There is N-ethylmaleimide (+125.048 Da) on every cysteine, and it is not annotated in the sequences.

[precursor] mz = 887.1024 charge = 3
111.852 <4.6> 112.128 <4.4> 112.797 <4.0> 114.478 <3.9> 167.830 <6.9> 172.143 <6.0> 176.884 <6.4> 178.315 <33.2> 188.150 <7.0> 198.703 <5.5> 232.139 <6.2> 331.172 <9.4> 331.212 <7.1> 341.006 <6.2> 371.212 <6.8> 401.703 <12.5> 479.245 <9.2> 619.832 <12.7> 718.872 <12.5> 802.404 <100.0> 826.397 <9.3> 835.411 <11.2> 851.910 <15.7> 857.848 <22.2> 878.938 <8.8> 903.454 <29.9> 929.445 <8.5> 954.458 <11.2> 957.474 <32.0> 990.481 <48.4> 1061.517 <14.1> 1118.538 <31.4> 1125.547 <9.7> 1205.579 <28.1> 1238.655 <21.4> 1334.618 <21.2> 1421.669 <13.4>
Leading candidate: SSRPGSGINTPALSESGASTPTGSEVGR
Certainty: 90%
PTMs: none; Chemical formula: C107H179N35O44; Calculated mass: 2658.2845 Da; Share of listed intensity explained: 79%; Bond coverage: 13 of 27; Neutral mass: 2658.285 Da; Order not fixed by the main ion series: S1-R3, P4-T10, P11-A12, P21-E25, G27-R28
Peak labels: 232.14 y(2)+; 331.17 b(3)+; 331.21 y(3)+; 401.70 y(8)++; 479.25 b(10)++; 619.83 b(13)++; 718.87 b(15)-H2O++; 802.40 y(8)+; 826.40 b(18)-H2O++; 835.41 b(18)++; 851.91 y(18)++; 878.94 b(19)++; 903.45 y(9)+; 929.45 b(20)++; 957.47 b(10)+; 990.48 y(10)+; 1061.52 y(11)+; 1118.54 y(12)+; 1125.55 b(12)+; 1205.58 y(13)+; 1238.66 b(13)+; 1334.62 y(14)+; 1421.67 y(15)+

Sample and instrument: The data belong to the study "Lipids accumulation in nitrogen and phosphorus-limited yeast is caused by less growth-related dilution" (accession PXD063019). Species listed for the study: Yarrowia lipolytica and Rhodotorula toruloides. Sample details: strain: IFO0880; material: cells; method: label-free data-dependent acquisition, Orbitrap Fusion Lumos. The proteins were cleaved with trypsin. Fragmentation method: HCD.